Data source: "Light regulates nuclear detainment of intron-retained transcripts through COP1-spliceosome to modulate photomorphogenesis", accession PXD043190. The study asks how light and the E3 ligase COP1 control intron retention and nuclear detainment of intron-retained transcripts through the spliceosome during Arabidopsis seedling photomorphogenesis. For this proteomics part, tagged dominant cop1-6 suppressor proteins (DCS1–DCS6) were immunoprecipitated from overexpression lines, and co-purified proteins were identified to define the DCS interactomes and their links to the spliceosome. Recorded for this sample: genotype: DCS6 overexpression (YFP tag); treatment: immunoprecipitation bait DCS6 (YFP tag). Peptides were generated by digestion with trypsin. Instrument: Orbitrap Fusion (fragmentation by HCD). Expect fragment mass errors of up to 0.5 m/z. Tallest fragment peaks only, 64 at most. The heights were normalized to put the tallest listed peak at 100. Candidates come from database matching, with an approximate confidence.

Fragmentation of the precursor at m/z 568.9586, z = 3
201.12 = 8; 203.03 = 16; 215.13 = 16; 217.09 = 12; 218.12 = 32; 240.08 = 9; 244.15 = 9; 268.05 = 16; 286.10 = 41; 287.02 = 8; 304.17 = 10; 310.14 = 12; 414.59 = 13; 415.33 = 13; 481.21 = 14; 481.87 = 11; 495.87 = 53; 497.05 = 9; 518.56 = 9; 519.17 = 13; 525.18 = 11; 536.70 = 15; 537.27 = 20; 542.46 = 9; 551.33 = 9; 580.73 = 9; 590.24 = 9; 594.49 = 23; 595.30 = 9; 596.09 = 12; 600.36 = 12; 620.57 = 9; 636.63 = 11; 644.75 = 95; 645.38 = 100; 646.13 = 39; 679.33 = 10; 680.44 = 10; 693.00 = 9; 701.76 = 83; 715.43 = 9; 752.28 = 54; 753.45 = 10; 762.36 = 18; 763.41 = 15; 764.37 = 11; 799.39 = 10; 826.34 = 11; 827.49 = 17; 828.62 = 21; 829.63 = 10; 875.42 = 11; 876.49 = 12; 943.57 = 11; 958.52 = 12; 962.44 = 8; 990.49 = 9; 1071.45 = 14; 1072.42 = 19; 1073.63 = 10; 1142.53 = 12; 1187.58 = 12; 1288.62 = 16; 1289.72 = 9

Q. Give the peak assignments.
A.
218.12 → y2
600.36 → y5
715.43 → y6
828.62 → y7
943.57 → y8
1072.42 → y9
537.27 → y9^2
1187.58 → y10
594.49 → y10^2
1288.62 → y11
644.75 → y11^2
701.76 → y12^2
752.28 → y13^2
203.03 → b2
304.17 → b3
762.36 → b7
990.49 → b9
495.87 → b9^2
201.12 → y2-NH3
286.10 → b3-H2O
829.63 → y7 isotope
1289.72 → y11 isotope

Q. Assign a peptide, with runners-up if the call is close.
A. DSTITDEDIDRIIAK
ID confidence: 99%

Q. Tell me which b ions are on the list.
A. b2, b3, b7 and b9.

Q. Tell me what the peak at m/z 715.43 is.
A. The ion y6 accounts for m/z 715.43: the last 6 residues (DRIIAK), charge 1+.

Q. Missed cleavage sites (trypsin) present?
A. n = 1; after R11.